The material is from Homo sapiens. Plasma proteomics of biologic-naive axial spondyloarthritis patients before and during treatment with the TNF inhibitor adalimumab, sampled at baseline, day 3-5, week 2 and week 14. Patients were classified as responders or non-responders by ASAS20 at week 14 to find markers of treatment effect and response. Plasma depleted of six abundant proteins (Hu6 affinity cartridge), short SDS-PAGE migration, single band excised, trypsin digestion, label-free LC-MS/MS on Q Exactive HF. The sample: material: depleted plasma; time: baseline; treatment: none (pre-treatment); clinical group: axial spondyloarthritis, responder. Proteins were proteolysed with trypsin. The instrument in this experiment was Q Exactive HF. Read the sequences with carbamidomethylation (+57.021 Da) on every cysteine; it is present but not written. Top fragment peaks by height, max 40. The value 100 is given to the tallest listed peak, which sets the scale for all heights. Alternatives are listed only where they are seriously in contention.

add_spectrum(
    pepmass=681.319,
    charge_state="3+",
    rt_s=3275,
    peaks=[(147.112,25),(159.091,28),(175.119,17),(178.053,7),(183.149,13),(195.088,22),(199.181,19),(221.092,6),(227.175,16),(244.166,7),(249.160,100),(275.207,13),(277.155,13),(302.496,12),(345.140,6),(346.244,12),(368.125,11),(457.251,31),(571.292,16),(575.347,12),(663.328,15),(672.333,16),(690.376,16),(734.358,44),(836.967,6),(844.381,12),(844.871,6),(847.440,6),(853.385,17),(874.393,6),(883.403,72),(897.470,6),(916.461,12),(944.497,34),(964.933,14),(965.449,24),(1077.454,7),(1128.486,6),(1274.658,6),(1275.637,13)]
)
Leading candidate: LYGSEAFATDFQDSAAAKK + a sodium ion in place of a proton (+21.982 Da) (site open), uncertain
Precursor neutral mass: 2040.935 Da
Interpreted peaks:
* 147.112 = y1
* 249.160 = a2
* 275.207 = y2
* 277.155 = b2
* 345.140 = internal GSEA
* 346.244 = y3
* 575.347 = y6
* 690.376 = y7
* 874.393 = y17-18^2+
* 883.403 = y17^2+
* 964.933 = y18^2+
* 1077.454 = b10